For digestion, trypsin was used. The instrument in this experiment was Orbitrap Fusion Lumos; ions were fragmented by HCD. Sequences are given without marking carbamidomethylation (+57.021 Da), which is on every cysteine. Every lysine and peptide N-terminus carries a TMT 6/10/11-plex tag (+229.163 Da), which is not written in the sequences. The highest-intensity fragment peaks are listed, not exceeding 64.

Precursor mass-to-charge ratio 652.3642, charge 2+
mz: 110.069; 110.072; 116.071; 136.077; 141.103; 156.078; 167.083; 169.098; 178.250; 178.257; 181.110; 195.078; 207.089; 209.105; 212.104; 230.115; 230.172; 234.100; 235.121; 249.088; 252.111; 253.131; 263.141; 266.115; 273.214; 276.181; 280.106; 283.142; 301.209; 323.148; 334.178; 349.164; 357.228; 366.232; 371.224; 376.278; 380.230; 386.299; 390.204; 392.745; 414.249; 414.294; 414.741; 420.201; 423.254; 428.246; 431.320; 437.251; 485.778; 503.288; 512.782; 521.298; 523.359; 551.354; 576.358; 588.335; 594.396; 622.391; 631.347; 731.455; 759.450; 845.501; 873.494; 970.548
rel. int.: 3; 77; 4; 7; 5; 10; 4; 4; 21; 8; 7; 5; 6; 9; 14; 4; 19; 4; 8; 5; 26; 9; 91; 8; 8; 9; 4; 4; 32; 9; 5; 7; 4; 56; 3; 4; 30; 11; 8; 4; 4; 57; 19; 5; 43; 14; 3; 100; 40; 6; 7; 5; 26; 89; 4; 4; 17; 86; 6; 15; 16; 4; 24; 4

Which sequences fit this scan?
ALHAHNPAPF, near certain, 99%

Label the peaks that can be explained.
y2 (263.141) | y3 (334.178) | b1 (301.209) | b2 (414.294) | b3 (551.354) | b4 (622.391) | b5 (759.450) | b5++ (380.230) | b6 (873.494) | b6++ (437.251) | b7 (970.548) | b7++ (485.778) | b8++ (521.298) | b5-H2O++ (371.224) | b6-H2O++ (428.246) | b8-NH3++ (512.782) | a1 (273.214) | a2 (386.299) | a3 (523.359) | a4 (594.396) | a5 (731.455) | a6 (845.501) | internal PA-CO (141.103) | internal PA (169.098) | internal HA-CO (181.110) | internal HA (209.105) | internal NP (212.104) | internal HN (252.111) | internal NPA (283.142) | internal AHN (323.148) | internal HNP (349.164) | internal AHNP (420.201) | imm(H) (110.072) | tag ion (230.172)

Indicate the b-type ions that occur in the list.
b1, b2, b3, b4, b5, b6, b7 and b8.

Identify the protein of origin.
aminodeoxychorismate synthase (Dhaf_4443, B8FVP6), residues 495 to 504.